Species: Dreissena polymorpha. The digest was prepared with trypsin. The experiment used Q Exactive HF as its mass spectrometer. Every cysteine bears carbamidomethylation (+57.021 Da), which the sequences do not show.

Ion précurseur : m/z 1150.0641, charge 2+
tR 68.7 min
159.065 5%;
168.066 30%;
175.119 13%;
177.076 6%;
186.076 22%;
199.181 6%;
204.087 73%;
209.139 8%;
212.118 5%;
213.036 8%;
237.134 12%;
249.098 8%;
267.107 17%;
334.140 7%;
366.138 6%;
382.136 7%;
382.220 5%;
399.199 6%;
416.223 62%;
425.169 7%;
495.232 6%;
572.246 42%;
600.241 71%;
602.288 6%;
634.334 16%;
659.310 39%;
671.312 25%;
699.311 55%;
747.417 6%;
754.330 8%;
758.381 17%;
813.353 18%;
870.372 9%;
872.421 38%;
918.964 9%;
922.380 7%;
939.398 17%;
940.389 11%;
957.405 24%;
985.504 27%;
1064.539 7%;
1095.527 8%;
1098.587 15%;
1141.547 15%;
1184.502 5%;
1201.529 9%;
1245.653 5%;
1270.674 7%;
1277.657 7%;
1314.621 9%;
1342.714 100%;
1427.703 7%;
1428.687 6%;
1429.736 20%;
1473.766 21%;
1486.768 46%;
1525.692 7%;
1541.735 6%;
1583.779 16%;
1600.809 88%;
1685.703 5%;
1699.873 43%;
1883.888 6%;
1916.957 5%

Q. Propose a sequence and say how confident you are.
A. FADEHVNGSPFLLNVGGEPSGR
Confidence: 0.99

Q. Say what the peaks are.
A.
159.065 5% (?);
168.066 30% (?);
175.119 13% (y1);
177.076 6% (?);
186.076 22% (?);
199.181 6% (?);
204.087 73% (?);
209.139 8% (int HV-CO);
212.118 5% (?);
213.036 8% (?);
237.134 12% (int HV);
249.098 8% (int EH-H2O);
267.107 17% (int EH);
334.140 7% (b3);
366.138 6% (?);
382.136 7% (int DEH);
382.220 5% (?);
399.199 6% (y4-NH3);
416.223 62% (y4);
425.169 7% (?);
495.232 6% (?);
572.246 42% (a5);
600.241 71% (b5);
602.288 6% (y6);
634.334 16% (?);
659.310 39% (y7);
671.312 25% (a6);
699.311 55% (b6);
747.417 6% (?);
754.330 8% (?);
758.381 17% (y8);
813.353 18% (b7);
870.372 9% (b8);
872.421 38% (y9);
918.964 9% (y18²⁺);
922.380 7% (?);
939.398 17% (b9-H2O);
940.389 11% (b9-NH3);
957.405 24% (b9);
985.504 27% (y10);
1064.539 7% (?);
1095.527 8% (?);
1098.587 15% (y11);
1141.547 15% (prec-NH3²⁺);
1184.502 5% (b11-NH3);
1201.529 9% (b11);
1245.653 5% (y12);
1270.674 7% (?);
1277.657 7% (?);
1314.621 9% (b12);
1342.714 100% (y13);
1427.703 7% (b13);
1428.687 6% (?);
1429.736 20% (y14);
1473.766 21% (?);
1486.768 46% (y15);
1525.692 7% (?);
1541.735 6% (b14);
1583.779 16% (y16-NH3);
1600.809 88% (y16);
1685.703 5% (?);
1699.873 43% (y17);
1883.888 6% (b18);
1916.957 5% (?)

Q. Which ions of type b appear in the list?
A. b3, b5, b6, b7, b8, b9, b11, b12, b13, b14 and b18.

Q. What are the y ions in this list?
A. y1, y4, y6, y7, y8, y9, y10, y11, y12, y13, y14, y15, y16, y17 and y18.